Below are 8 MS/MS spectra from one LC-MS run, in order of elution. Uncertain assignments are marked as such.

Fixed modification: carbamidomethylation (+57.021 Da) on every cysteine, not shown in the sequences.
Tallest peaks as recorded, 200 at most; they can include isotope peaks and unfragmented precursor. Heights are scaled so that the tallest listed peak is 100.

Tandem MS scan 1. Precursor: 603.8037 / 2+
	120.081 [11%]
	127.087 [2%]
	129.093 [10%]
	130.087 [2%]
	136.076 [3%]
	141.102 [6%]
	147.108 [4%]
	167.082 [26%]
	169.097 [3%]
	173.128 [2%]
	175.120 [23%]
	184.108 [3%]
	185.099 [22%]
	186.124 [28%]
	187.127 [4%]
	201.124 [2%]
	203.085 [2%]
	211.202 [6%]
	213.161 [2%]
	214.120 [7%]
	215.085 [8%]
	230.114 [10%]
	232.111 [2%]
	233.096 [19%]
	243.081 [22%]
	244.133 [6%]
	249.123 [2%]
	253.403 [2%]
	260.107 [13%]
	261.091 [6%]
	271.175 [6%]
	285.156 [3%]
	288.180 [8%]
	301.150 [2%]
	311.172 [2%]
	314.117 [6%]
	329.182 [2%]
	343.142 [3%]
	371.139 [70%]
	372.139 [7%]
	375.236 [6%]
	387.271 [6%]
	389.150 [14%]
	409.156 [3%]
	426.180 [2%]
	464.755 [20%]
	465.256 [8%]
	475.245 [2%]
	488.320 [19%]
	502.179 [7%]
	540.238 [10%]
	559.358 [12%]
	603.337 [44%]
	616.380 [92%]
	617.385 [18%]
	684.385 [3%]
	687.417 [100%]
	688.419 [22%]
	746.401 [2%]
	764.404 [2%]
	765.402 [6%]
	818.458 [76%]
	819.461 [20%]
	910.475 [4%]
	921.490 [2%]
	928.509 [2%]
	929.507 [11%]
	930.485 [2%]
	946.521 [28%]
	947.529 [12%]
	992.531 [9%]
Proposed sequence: EMQMAGATVLR
Match probability: 0.99
Elemental formula: C49H87N15O16S2
Calculated monoisotopic mass: 1205.5897 Da
Matched intensity: 70%
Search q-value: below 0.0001
Measured neutral mass: 1205.593 Da
Identified fragments: 173.128 = internal TV-CO, 175.120 = y1, 201.124 = internal TV, 203.085 = internal MA, 213.161 = internal VL, 230.114 = internal GAT, 232.111 = internal MQ-CO, 233.096 = a2, 243.081 = b2-H2O, 260.107 = internal MQ, 261.091 = b2, 271.175 = y2-NH3, 301.150 = internal AGAT, 329.182 = internal GATV, 371.139 = b3-H2O, 372.139 = b3-H2O M+1, 387.271 = y3, 389.150 = b3, 464.755 = y9-H2O 2+, 465.256 = y9-H2O 2+ M+1, 488.320 = y4, 502.179 = b4-H2O, 559.358 = y5, 616.380 = y6, 617.385 = y6 M+1, 687.417 = y7, 688.419 = y7 M+1, 818.458 = y8, 819.461 = y8 M+1, 928.509 = y9-H2O, 946.521 = y9, 947.529 = y9 M+1

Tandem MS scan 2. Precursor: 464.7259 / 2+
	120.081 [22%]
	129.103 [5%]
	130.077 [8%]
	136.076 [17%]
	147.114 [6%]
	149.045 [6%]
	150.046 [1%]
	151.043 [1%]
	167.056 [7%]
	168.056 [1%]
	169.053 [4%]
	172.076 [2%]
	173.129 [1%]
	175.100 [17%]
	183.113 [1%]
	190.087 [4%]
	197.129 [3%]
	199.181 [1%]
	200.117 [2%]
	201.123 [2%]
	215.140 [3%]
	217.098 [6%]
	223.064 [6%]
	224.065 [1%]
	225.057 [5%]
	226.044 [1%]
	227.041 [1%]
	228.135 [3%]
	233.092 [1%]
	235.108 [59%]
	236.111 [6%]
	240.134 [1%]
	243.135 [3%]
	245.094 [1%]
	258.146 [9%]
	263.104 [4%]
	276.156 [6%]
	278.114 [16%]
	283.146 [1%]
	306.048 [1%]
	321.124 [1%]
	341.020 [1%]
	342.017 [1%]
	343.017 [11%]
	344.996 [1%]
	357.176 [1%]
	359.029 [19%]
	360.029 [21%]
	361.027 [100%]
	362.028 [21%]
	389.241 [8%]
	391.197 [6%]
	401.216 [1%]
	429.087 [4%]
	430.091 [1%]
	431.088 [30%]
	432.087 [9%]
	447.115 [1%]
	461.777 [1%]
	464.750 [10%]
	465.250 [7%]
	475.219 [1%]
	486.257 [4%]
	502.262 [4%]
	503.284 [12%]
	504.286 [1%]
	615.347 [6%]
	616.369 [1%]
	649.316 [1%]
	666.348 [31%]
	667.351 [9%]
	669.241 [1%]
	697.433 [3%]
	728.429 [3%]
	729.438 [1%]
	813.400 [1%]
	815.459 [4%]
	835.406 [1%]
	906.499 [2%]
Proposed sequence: DFYNLEK
Match probability: 0.99
Elemental formula: C43H61N9O14
Calculated monoisotopic mass: 927.4338 Da
Matched intensity: 35%
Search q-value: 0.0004
Measured neutral mass: 927.437 Da
Identified fragments: 120.081 = Imm-F, 129.103 = y1-H2O, 136.076 = Imm-Y, 147.114 = y1, 235.108 = a2, 236.111 = a2 M+1, 245.094 = b2-H2O, 258.146 = y2-H2O, 263.104 = b2, 276.156 = y2, 357.176 = internal NLE, 389.241 = y3, 391.197 = internal YNL, 486.257 = y4-NH3, 503.284 = y4, 504.286 = y4 M+1, 649.316 = y5-NH3, 666.348 = y5, 667.351 = y5 M+1
Further peaks fit a co-eluting peptide: LSLITPER [z=2] - 201.123 = b2, 401.216 = y3, 502.262 = y4, 615.347 = y5, 728.429 = y6, 815.459 = y7

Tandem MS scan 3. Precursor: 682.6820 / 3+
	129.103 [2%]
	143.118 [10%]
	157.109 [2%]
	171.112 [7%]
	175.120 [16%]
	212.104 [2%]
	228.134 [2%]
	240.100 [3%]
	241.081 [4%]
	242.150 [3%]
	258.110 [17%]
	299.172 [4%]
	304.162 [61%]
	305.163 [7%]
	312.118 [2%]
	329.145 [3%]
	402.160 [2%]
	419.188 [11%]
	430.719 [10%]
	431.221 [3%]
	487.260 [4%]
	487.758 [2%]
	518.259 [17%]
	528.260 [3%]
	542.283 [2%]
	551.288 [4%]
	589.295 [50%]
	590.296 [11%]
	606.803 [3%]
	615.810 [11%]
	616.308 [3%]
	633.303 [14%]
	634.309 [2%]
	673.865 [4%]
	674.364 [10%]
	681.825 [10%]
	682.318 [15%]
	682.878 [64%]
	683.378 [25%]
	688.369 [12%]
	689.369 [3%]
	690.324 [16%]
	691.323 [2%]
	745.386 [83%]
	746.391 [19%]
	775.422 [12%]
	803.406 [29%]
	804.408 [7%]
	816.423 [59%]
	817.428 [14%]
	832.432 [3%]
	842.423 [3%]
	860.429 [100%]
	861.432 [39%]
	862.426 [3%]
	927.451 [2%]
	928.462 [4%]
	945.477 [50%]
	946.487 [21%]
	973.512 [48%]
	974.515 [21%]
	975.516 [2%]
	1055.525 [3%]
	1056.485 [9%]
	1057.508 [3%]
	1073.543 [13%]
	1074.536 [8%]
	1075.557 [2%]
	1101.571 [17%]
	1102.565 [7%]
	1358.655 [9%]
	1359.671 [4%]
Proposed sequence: RPYTDGLGLQEAGVAVDER
Match probability: 0.99
Elemental formula: C87H140N26O31
Calculated monoisotopic mass: 2045.0178 Da
Matched intensity: 74%
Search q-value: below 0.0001
Measured neutral mass: 2045.024 Da
Identified fragments: 143.118 = internal GL-CO, 157.109 = y1-H2O, 171.112 = internal GL, 175.120 = y1, 228.134 = internal GLG, 240.100 = internal QE-H2O, 242.150 = internal LQ, 258.110 = internal QE, 299.172 = internal GLQ, 304.162 = y2, 305.163 = y2 M+1, 329.145 = internal QEA, 402.160 = y3-NH3, 419.188 = y3, 430.719 = b8 2+, 431.221 = b8 2+ M+1, 487.260 = b9 2+, 487.758 = b9 2+ M+1, 518.259 = y4, 528.260 = y10-H2O 2+, 542.283 = b10-H2O 2+, 551.288 = b10 2+, 589.295 = y5, 590.296 = y5 M+1, 606.803 = b11-H2O 2+, 615.810 = b11 2+, 616.308 = b11 2+ M+1, 633.303 = b5, 634.309 = b5 M+1, 688.369 = y6, 689.369 = y6 M+1, 690.324 = b6, 691.323 = b6 M+1, 745.386 = y7, 746.391 = y7 M+1, 803.406 = b7, 804.408 = b7 M+1, 816.423 = y8, 817.428 = y8 M+1, 832.432 = a8, 842.423 = b8-H2O, 860.429 = b8, 861.432 = b8 M+1, 927.451 = y9-H2O, 973.512 = b9, 974.515 = b9 M+1, 975.516 = b9 M+2, 1101.571 = b10, 1102.565 = b10 M+1

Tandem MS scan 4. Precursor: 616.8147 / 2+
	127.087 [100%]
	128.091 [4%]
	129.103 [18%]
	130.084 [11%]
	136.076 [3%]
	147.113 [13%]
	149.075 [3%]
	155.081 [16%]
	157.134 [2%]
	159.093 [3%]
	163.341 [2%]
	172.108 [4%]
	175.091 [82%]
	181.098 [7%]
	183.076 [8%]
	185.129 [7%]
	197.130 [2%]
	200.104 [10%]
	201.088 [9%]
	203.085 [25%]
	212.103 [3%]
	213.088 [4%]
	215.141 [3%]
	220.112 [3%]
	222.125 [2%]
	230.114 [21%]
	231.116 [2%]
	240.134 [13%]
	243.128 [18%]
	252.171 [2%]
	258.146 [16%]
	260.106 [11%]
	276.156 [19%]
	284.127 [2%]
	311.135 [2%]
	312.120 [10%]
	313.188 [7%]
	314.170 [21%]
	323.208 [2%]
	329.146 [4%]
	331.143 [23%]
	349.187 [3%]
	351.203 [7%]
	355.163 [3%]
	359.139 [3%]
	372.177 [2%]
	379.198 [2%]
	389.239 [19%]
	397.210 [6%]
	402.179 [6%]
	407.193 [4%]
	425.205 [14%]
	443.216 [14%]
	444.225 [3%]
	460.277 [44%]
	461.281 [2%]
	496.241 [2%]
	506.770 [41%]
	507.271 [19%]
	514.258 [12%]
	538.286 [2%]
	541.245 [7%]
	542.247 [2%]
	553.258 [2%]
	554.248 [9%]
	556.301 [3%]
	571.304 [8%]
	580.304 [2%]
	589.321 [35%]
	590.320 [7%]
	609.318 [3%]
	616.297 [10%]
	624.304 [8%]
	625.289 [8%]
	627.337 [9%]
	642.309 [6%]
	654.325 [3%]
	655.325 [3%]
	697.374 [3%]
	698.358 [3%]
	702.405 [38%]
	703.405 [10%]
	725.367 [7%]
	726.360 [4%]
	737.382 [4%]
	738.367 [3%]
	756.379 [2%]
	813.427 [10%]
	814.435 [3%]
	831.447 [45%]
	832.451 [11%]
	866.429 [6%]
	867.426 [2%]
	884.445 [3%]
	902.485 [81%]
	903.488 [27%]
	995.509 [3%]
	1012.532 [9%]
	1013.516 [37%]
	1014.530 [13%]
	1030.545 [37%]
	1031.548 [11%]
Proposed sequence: AMQAELEALEK
Match probability: 0.99
Elemental formula: C52H89N13O19S
Calculated monoisotopic mass: 1231.6118 Da
Matched intensity: 64%
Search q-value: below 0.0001
Measured neutral mass: 1231.615 Da
Identified fragments: 129.103 = y1-H2O, 147.113 = y1, 157.134 = internal AL-CO, 172.108 = internal QA-CO, 175.091 = a2, 183.076 = internal AE-H2O, 185.129 = internal AL, 200.104 = internal QA, 201.088 = internal AE, 203.085 = b2, 258.146 = y2-H2O, 260.106 = internal MQ, 276.156 = y2, 311.135 = internal QAE-H2O, 314.170 = internal AEL, 329.146 = internal QAE, 331.143 = b3, 372.177 = internal ELE, 389.239 = y3, 402.179 = b4, 443.216 = internal AELE, 460.277 = y4, 461.281 = y4 M+1, 506.770 = y9-H2O 2+, 507.271 = y9-H2O 2+ M+1, 571.304 = y5-H2O, 589.321 = y5, 590.320 = y5 M+1, 702.405 = y6, 703.405 = y6 M+1, 831.447 = y7, 832.451 = y7 M+1, 902.485 = y8, 903.488 = y8 M+1, 1012.532 = y9-H2O, 1013.516 = y9-NH3, 1030.545 = y9, 1031.548 = y9 M+1

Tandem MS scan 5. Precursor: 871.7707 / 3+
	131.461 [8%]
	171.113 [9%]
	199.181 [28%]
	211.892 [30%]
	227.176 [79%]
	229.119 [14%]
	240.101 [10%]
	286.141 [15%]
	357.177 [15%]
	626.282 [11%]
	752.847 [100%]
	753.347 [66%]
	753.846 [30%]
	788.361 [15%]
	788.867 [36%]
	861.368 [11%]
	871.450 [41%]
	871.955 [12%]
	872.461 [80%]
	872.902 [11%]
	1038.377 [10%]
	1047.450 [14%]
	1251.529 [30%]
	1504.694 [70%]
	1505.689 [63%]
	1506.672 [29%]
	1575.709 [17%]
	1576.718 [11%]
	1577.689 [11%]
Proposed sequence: LLVEQADVAVAPGVGFGEHGDDYVR
Match probability: 0.90
Elemental formula: C116H177N31O38
Calculated monoisotopic mass: 2612.2871 Da
Matched intensity: 68%
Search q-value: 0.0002
Measured neutral mass: 2612.290 Da
Identified fragments: 171.113 = internal VA, 199.181 = a2, 227.176 = b2, 229.119 = internal VE, 286.141 = internal ADV, 357.177 = internal VEQ, 626.282 = y11 2+, 752.847 = y14 2+, 753.347 = y14 2+ M+1, 753.846 = y14 2+ M+2, 788.361 = y15 2+, 861.368 = y7, 1047.450 = y9, 1251.529 = y11, 1504.694 = y14, 1505.689 = y14 M+1, 1575.709 = y15, 1576.718 = y15 M+1

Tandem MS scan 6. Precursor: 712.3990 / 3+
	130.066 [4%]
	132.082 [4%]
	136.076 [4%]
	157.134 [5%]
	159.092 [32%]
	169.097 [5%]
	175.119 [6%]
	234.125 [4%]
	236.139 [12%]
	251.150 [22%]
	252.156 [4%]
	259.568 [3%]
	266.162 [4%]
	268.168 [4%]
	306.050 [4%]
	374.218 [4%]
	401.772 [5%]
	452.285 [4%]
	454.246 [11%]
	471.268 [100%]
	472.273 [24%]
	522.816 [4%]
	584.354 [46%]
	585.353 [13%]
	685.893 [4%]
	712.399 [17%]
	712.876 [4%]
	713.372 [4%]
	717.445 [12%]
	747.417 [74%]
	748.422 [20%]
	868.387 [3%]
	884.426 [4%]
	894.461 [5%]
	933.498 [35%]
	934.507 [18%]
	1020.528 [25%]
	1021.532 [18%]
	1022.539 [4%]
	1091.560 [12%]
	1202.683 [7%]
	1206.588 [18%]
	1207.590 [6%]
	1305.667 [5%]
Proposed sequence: LHKPGLAIVDASWYLPAAGR
Match probability: 0.99
Elemental formula: C100H155N27O25
Calculated monoisotopic mass: 2134.1687 Da
Matched intensity: 92%
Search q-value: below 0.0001
Measured neutral mass: 2134.175 Da
Identified fragments: 136.076 = Imm-Y, 159.092 = Imm-W, 169.097 = internal PA, 175.119 = y1, 236.139 = y5 2+, 251.150 = b2, 252.156 = b2 M+1, 266.162 = internal HK, 268.168 = internal PGL, 374.218 = y4, 452.285 = internal PGLAI, 454.246 = y5-NH3, 471.268 = y5, 472.273 = y5 M+1, 522.816 = b10 2+, 584.354 = y6, 585.353 = y6 M+1, 685.893 = b13-H2O 2+, 712.399 = parent 3+, 717.445 = b7, 747.417 = y7, 748.422 = y7 M+1, 933.498 = y8, 934.507 = y8 M+1, 1020.528 = y9, 1021.532 = y9 M+1, 1022.539 = y9 M+2, 1091.560 = y10, 1202.683 = b12, 1206.588 = y11, 1207.590 = y11 M+1, 1305.667 = y12

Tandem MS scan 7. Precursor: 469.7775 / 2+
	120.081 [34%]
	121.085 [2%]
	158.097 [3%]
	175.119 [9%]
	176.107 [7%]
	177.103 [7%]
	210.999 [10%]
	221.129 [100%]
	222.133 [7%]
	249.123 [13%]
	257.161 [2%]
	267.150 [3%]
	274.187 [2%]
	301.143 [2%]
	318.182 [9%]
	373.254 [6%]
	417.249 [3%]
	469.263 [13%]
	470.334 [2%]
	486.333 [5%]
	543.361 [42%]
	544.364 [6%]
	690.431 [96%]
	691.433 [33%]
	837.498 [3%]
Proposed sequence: TFFGLVVR
Match probability: 0.99
Elemental formula: C46H71N11O10
Calculated monoisotopic mass: 937.5385 Da
Matched intensity: 89%
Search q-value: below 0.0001
Measured neutral mass: 937.540 Da
Identified fragments: 120.081 = Imm-F, 121.085 = Imm-F M+1, 175.119 = y1, 221.129 = a2, 222.133 = a2 M+1, 249.123 = b2, 257.161 = y2-NH3, 274.187 = y2, 318.182 = internal FGL, 373.254 = y3, 417.249 = internal FGLV, 486.333 = y4, 543.361 = y5, 544.364 = y5 M+1, 690.431 = y6, 691.433 = y6 M+1, 837.498 = y7

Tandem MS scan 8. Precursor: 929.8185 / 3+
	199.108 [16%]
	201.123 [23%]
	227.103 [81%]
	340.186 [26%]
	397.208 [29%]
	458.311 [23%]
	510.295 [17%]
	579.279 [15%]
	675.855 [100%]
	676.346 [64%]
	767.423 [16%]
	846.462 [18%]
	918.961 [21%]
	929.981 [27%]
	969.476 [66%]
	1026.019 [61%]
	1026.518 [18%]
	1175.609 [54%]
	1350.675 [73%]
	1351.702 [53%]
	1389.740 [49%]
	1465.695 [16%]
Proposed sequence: EVPEIGIITDAALDPFTTHGHDGILR
Match probability: 0.60
Measured neutral mass: 2786.434 Da
Identified fragments: 201.123 = a2, 340.186 = internal PEI, 397.208 = internal PEIG, 458.311 = y4, 510.295 = internal PEIGI, 675.855 = y12 2+, 767.423 = y7, 1350.675 = y12, 1465.695 = y13

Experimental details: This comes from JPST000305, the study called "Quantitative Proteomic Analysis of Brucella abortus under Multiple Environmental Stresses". Species sampled: Brucella abortus. Cells were washed, sonicated in lysis buffer, then proteins were reduced, alkylated and trypsin-digested in solution. Nano-LC C18, 195 min gradient, Q Exactive HF, data-dependent top-15 HCD, label-free quantification with Proteome Discoverer/SEQUEST. Recorded for this sample: strain: 104-M; material: cells. The proteins had been digested by trypsin.